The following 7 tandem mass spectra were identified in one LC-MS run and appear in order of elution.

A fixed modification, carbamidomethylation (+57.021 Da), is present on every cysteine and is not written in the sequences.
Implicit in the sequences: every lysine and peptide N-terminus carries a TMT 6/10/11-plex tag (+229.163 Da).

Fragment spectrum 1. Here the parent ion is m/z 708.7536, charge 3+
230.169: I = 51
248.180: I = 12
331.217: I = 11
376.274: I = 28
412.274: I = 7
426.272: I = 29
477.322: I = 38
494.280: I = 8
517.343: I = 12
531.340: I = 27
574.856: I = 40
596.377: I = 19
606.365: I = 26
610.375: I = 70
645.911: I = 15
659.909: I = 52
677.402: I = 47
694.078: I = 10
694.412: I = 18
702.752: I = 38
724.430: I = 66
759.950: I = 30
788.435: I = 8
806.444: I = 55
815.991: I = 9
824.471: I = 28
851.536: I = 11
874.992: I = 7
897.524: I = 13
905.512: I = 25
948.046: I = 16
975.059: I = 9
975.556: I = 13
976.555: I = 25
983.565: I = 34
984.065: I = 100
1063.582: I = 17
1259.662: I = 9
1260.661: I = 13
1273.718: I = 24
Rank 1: TYKPLSAVEAETK
ID confidence: 99%
Marked peaks:
230.169: I = 51 tag ion
248.180: I = 12 unassigned
331.217: I = 11 b1
376.274: I = 28 y1
412.274: I = 7 unassigned
426.272: I = 29 b3²⁺
477.322: I = 38 y2
494.280: I = 8 b2
517.343: I = 12 unassigned
531.340: I = 27 b5²⁺
574.856: I = 40 b6²⁺
596.377: I = 19 unassigned
606.365: I = 26 y3
610.375: I = 70 b7²⁺
645.911: I = 15 unassigned
659.909: I = 52 b8²⁺
677.402: I = 47 y4
694.078: I = 10 unassigned
694.412: I = 18 unassigned
702.752: I = 38 p-H2O³⁺
724.430: I = 66 b9²⁺
759.950: I = 30 b10²⁺
788.435: I = 8 y5-H2O
806.444: I = 55 y5
815.991: I = 9 y11²⁺
824.471: I = 28 b11²⁺
851.536: I = 11 b3
874.992: I = 7 b12²⁺
897.524: I = 13 y12²⁺
905.512: I = 25 y6
948.046: I = 16 unassigned
975.059: I = 9 unassigned
975.556: I = 13 unassigned
976.555: I = 25 y7
983.565: I = 34 unassigned
984.065: I = 100 unassigned
1063.582: I = 17 y8
1259.662: I = 9 unassigned
1260.661: I = 13 unassigned
1273.718: I = 24 y10

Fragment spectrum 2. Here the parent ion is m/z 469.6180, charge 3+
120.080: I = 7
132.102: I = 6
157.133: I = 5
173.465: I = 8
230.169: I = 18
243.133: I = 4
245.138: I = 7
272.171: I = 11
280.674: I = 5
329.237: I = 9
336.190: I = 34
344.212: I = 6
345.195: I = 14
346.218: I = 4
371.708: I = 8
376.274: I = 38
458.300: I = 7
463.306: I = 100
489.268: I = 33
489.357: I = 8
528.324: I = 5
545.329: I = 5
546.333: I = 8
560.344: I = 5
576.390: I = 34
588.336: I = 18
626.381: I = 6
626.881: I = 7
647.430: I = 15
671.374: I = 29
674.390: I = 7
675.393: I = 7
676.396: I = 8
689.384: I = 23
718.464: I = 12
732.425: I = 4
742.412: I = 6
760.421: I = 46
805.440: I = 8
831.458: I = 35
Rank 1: VCVTAALSK
ID confidence: 99%
Marked peaks:
120.080: I = 7 unassigned
132.102: I = 6 unassigned
157.133: I = 5 unassigned
173.465: I = 8 unassigned
230.169: I = 18 tag ion
243.133: I = 4 unassigned
245.138: I = 7 unassigned
272.171: I = 11 unassigned
280.674: I = 5 unassigned
329.237: I = 9 b1
336.190: I = 34 unassigned
344.212: I = 6 unassigned
345.195: I = 14 unassigned
346.218: I = 4 unassigned
371.708: I = 8 unassigned
376.274: I = 38 y1
458.300: I = 7 unassigned
463.306: I = 100 y2
489.268: I = 33 b2
489.357: I = 8 unassigned
528.324: I = 5 unassigned
545.329: I = 5 unassigned
546.333: I = 8 unassigned
560.344: I = 5 a3
576.390: I = 34 y3
588.336: I = 18 b3
626.381: I = 6 unassigned
626.881: I = 7 unassigned
647.430: I = 15 y4
671.374: I = 29 b4-H2O
674.390: I = 7 unassigned
675.393: I = 7 unassigned
676.396: I = 8 unassigned
689.384: I = 23 b4
718.464: I = 12 y5
732.425: I = 4 a5
742.412: I = 6 b5-H2O
760.421: I = 46 b5
805.440: I = 8 unassigned
831.458: I = 35 b6

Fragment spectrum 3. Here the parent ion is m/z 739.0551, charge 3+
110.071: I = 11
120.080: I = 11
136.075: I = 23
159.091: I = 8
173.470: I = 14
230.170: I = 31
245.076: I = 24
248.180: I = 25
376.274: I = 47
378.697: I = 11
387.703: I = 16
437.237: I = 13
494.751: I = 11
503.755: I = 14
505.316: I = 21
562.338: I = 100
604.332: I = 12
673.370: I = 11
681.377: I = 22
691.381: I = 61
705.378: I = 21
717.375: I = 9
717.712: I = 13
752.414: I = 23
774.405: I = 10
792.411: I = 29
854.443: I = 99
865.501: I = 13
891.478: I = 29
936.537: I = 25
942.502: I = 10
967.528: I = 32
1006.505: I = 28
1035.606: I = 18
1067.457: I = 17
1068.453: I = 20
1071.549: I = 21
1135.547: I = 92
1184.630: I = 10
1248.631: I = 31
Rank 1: M[+15.9949]GFNDQEIVALAGAHALGR
ID confidence: 90%
Marked peaks:
110.071: I = 11 immonium H
120.080: I = 11 immonium F
136.075: I = 23 unassigned
159.091: I = 8 unassigned
173.470: I = 14 unassigned
230.170: I = 31 tag ion
245.076: I = 24 unassigned
248.180: I = 25 unassigned
376.274: I = 47 unassigned
378.697: I = 11 unassigned
387.703: I = 16 unassigned
437.237: I = 13 unassigned
494.751: I = 11 unassigned
503.755: I = 14 unassigned
505.316: I = 21 unassigned
562.338: I = 100 unassigned
604.332: I = 12 unassigned
673.370: I = 11 unassigned
681.377: I = 22 y7
691.381: I = 61 unassigned
705.378: I = 21 unassigned
717.375: I = 9 unassigned
717.712: I = 13 unassigned
752.414: I = 23 y8
774.405: I = 10 unassigned
792.411: I = 29 unassigned
854.443: I = 99 unassigned
865.501: I = 13 y9
891.478: I = 29 unassigned
936.537: I = 25 y10
942.502: I = 10 unassigned
967.528: I = 32 unassigned
1006.505: I = 28 unassigned
1035.606: I = 18 y11
1067.457: I = 17 b7
1068.453: I = 20 b7 isotope
1071.549: I = 21 unassigned
1135.547: I = 92 unassigned
1184.630: I = 10 unassigned
1248.631: I = 31 unassigned

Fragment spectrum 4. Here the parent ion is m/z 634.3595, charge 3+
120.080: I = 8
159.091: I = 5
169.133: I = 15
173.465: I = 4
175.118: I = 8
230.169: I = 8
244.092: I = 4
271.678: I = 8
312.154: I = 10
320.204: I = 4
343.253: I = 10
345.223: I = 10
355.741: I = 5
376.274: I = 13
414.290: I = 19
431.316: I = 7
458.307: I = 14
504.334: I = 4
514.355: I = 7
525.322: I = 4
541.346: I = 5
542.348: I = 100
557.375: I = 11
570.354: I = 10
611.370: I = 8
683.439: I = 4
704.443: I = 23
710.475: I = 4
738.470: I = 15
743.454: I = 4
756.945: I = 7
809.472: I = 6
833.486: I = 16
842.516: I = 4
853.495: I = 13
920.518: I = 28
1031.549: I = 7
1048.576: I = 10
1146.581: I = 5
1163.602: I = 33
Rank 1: LAQPVDQSEFVLGLR
ID confidence: 99%
Marked peaks:
120.080: I = 8 immonium F
159.091: I = 5 unassigned
169.133: I = 15 unassigned
173.465: I = 4 unassigned
175.118: I = 8 y1
230.169: I = 8 tag ion
244.092: I = 4 int DQ
271.678: I = 8 unassigned
312.154: I = 10 int PVD
320.204: I = 4 unassigned
343.253: I = 10 b1
345.223: I = 10 y3
355.741: I = 5 unassigned
376.274: I = 13 unassigned
414.290: I = 19 b2
431.316: I = 7 unassigned
458.307: I = 14 y4
504.334: I = 4 unassigned
514.355: I = 7 a3
525.322: I = 4 b3-NH3
541.346: I = 5 unassigned
542.348: I = 100 b3
557.375: I = 11 y5
570.354: I = 10 unassigned
611.370: I = 8 unassigned
683.439: I = 4 unassigned
704.443: I = 23 y6
710.475: I = 4 a5
738.470: I = 15 b5
743.454: I = 4 unassigned
756.945: I = 7 unassigned
809.472: I = 6 unassigned
833.486: I = 16 y7
842.516: I = 4 unassigned
853.495: I = 13 b6
920.518: I = 28 y8
1031.549: I = 7 y9-NH3
1048.576: I = 10 y9
1146.581: I = 5 y10-NH3
1163.602: I = 33 y10

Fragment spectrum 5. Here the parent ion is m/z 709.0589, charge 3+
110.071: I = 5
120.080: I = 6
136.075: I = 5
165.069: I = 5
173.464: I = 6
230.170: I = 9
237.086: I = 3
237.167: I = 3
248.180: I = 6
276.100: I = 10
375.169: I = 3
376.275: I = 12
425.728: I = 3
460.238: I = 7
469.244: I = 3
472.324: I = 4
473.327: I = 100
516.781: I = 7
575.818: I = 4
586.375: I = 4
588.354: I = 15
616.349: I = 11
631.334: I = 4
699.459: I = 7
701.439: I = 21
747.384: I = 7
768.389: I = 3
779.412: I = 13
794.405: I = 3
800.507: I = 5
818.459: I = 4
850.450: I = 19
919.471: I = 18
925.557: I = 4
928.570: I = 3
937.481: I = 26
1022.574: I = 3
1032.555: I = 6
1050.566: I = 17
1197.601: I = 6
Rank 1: LGSEYASLM[+15.9949]QVLDPK
ID confidence: 99%
Marked peaks:
110.071: I = 5 unassigned
120.080: I = 6 unassigned
136.075: I = 5 immonium Y
165.069: I = 5 unassigned
173.464: I = 6 unassigned
230.170: I = 9 tag ion
237.086: I = 3 unassigned
237.167: I = 3 y2²⁺
248.180: I = 6 unassigned
276.100: I = 10 int M[+15.9949]Q
375.169: I = 3 int M[+15.9949]QV
376.275: I = 12 y1
425.728: I = 3 unassigned
460.238: I = 7 unassigned
469.244: I = 3 unassigned
472.324: I = 4 unassigned
473.327: I = 100 y2
516.781: I = 7 unassigned
575.818: I = 4 unassigned
586.375: I = 4 unassigned
588.354: I = 15 y3
616.349: I = 11 b4
631.334: I = 4 unassigned
699.459: I = 7 unassigned
701.439: I = 21 y4
747.384: I = 7 unassigned
768.389: I = 3 unassigned
779.412: I = 13 b5
794.405: I = 3 unassigned
800.507: I = 5 y5
818.459: I = 4 unassigned
850.450: I = 19 b6
919.471: I = 18 b7-H2O
925.557: I = 4 unassigned
928.570: I = 3 y6
937.481: I = 26 b7
1022.574: I = 3 a8
1032.555: I = 6 b8-H2O
1050.566: I = 17 b8
1197.601: I = 6 b9

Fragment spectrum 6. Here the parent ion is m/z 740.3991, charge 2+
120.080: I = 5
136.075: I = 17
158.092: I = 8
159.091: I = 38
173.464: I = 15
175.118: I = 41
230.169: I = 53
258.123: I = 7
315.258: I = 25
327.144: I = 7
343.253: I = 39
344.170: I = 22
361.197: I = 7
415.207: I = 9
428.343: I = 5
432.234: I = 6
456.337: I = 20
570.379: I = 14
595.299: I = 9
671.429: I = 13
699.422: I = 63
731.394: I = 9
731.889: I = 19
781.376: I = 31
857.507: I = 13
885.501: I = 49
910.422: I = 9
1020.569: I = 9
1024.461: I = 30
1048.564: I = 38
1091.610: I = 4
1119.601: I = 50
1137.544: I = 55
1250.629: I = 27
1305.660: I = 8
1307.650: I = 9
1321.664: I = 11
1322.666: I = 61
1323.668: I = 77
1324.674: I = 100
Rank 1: LLNEWYAWR
ID confidence: 99%
Marked peaks:
120.080: I = 5 unassigned
136.075: I = 17 immonium Y
158.092: I = 8 y1-NH3
159.091: I = 38 immonium W
173.464: I = 15 unassigned
175.118: I = 41 y1
230.169: I = 53 tag ion
258.123: I = 7 int AW
315.258: I = 25 a1
327.144: I = 7 unassigned
343.253: I = 39 b1
344.170: I = 22 y2-NH3
361.197: I = 7 y2
415.207: I = 9 y3-NH3
428.343: I = 5 a2
432.234: I = 6 y3
456.337: I = 20 b2
570.379: I = 14 b3
595.299: I = 9 y4
671.429: I = 13 a4
699.422: I = 63 b4
731.394: I = 9 p-H2O²⁺
731.889: I = 19 p-NH3²⁺
781.376: I = 31 y5
857.507: I = 13 a5
885.501: I = 49 b5
910.422: I = 9 y6
1020.569: I = 9 a6
1024.461: I = 30 y7
1048.564: I = 38 b6
1091.610: I = 4 a7
1119.601: I = 50 b7
1137.544: I = 55 y8
1250.629: I = 27 unassigned
1305.660: I = 8 unassigned
1307.650: I = 9 unassigned
1321.664: I = 11 unassigned
1322.666: I = 61 unassigned
1323.668: I = 77 unassigned
1324.674: I = 100 unassigned

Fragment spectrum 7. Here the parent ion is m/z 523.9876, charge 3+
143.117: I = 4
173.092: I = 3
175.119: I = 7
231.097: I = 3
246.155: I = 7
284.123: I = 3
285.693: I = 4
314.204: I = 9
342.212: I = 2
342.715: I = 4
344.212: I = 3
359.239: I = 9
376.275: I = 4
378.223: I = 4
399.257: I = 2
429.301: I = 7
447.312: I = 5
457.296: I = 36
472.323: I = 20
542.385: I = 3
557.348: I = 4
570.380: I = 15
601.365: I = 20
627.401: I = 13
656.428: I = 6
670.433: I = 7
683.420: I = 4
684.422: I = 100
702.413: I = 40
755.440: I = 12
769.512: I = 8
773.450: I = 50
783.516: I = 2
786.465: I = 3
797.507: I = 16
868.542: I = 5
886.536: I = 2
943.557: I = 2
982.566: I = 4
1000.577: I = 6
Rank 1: GGLIGGIATELLAR
ID confidence: 99%
Marked peaks:
143.117: I = 4 unassigned
173.092: I = 3 int AT
175.119: I = 7 y1
231.097: I = 3 int TE
246.155: I = 7 y2
284.123: I = 3 unassigned
285.693: I = 4 unassigned
314.204: I = 9 unassigned
342.212: I = 2 y3-NH3
342.715: I = 4 unassigned
344.212: I = 3 b2
359.239: I = 9 y3
376.275: I = 4 unassigned
378.223: I = 4 y7-H2O²⁺
399.257: I = 2 unassigned
429.301: I = 7 a3
447.312: I = 5 unassigned
457.296: I = 36 b3
472.323: I = 20 y4
542.385: I = 3 a4
557.348: I = 4 unassigned
570.380: I = 15 b4
601.365: I = 20 y5
627.401: I = 13 b5
656.428: I = 6 a6
670.433: I = 7 unassigned
683.420: I = 4 unassigned
684.422: I = 100 b6
702.413: I = 40 y6
755.440: I = 12 y7-H2O
769.512: I = 8 a7
773.450: I = 50 y7
783.516: I = 2 unassigned
786.465: I = 3 unassigned
797.507: I = 16 b7
868.542: I = 5 b8
886.536: I = 2 y8
943.557: I = 2 y9
982.566: I = 4 y10-H2O
1000.577: I = 6 y10

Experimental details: Organism of origin: Thermochaetoides thermophila. Proteins were subjected to digestion with trypsin. Run on Q Exactive Plus, fragmented with HCD.